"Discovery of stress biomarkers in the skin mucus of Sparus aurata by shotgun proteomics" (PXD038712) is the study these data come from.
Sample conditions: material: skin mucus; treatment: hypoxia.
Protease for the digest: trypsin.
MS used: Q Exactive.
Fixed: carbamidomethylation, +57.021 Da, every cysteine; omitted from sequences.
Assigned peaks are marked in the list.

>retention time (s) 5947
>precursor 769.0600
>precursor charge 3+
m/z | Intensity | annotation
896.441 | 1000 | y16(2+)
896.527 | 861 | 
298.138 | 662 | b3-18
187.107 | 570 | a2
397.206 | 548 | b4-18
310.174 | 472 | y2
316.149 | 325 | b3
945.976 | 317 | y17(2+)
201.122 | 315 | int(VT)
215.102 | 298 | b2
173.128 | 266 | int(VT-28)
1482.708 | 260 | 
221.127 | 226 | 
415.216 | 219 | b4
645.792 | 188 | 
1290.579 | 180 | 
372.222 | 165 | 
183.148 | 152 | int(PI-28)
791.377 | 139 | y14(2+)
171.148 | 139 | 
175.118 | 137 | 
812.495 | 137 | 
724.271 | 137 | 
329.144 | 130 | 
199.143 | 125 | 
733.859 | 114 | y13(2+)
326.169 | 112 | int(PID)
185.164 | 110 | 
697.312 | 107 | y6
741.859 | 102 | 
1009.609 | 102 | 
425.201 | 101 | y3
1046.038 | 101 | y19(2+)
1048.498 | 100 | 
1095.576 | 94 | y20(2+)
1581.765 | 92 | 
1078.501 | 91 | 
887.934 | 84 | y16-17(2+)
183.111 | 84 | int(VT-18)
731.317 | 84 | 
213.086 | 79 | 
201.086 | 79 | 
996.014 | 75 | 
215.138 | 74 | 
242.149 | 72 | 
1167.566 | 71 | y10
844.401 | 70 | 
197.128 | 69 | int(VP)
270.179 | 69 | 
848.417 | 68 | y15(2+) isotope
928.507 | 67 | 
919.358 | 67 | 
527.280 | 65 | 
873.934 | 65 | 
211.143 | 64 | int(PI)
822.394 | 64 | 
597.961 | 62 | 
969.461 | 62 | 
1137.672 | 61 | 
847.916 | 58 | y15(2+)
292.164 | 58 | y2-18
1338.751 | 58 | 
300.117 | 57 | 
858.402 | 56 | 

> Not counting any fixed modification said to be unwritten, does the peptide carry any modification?
Negative.

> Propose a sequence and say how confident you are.
DVTVVPIDIADRSQVSNADYK
Reliability: very strong, 99%
Alternatives: none found
Probably mixed in: VVAEQIPQLVQGVR (2+), giving y1 175.118, b2 199.143, b3 270.179, b5 527.280, y8 896.527, y9 1009.609, y10 1137.672